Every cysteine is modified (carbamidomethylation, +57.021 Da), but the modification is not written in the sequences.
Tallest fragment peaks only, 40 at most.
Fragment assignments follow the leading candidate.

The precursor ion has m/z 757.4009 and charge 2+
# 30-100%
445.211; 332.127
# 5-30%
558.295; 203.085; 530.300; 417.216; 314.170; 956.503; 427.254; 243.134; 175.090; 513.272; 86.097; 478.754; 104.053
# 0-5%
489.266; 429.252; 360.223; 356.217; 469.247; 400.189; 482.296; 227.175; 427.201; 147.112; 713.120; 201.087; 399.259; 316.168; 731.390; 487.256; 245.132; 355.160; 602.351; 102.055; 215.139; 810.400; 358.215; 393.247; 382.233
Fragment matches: 147.112: y1 +K; 360.223: y3 +NV; 489.266: y4 +E; 602.351: y5 +I; 731.390: y6 +E; 956.503: y8 +PQ; 478.754: y8++; 203.085: b2 +MA; 332.127: b3 +E; 445.211: b4 +L; 558.295: b5 +I; 427.201: b4-H2O; 175.090: a2; 417.216: a4; 530.300: a5; 201.087: AE internal; 215.139: EL-CO internal; 227.175: LI internal; 243.134: EL internal; 314.170: AEL internal; 355.160: PQE internal; 356.217: ELI internal; 427.254: AELI internal; 86.097: Imm-L/I; 102.055: Imm-E; 104.053: Imm-M
Candidate: MAELIPQEIENVK (secure, 99%)
Formula: C66H112N16O22S
Matched intensity: 89%
Backbone bonds with an ion: 9 of 12
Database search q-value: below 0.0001
Protein match: Citrate synthase (CNAG_00061, J9VHV5)
Location: 37-49
Residues the ladder does not order: M1-A2, P6-Q7, N11-V12

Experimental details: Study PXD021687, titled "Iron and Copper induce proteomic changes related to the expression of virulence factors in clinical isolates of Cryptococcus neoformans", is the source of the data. The sample comes from Cryptococcus neoformans VNI. Recorded for this sample: strain: clinical isolate 2807 (VNI); material: cytoplasmic protein extract of yeast cells; medium: minimal medium. For digestion, trypsin was used. The peptides were measured on Q Exactive HF.